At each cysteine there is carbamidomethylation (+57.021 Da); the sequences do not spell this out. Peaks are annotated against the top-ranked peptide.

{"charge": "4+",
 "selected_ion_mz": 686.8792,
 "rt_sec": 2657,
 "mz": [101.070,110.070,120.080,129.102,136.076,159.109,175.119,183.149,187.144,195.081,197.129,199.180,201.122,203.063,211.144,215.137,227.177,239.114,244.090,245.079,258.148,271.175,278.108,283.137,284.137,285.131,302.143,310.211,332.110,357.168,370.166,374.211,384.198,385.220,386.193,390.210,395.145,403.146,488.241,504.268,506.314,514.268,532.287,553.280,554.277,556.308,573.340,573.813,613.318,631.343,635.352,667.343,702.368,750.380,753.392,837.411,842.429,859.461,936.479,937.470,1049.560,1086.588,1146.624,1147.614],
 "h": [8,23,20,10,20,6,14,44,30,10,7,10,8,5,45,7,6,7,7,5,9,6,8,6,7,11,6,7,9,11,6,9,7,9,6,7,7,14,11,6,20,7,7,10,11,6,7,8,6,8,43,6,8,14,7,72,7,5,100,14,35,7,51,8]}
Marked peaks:
385.220	y3 +HTK
532.287	y4 +F
1086.588	y9
215.137	b2 +TI
129.102	y1-H2O
514.268	y4-H2O
197.129	b2-H2O
187.144	a2
101.070	imm(Q)
110.070	imm(H)
120.080	imm(F)
136.076	imm(Y)
First choice: TIPLYNLTGLSVSNGKDQLVVFHTK
Est. probability: 60%
Another precursor seems to contribute: LLPLVSDEAFIR (2+), giving y1 175.119, b2 227.177, y5 635.352, y6 750.380, y7 837.411, y8 936.479, y9 1049.560

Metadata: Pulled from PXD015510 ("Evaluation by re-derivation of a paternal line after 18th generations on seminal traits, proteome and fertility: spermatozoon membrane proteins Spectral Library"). Species: Oryctolagus cuniculus cuniculus. Experimental condition: strain: paternal line R; material: spermatozoa. The digest was prepared with trypsin. These spectra were measured on TripleTOF 5600.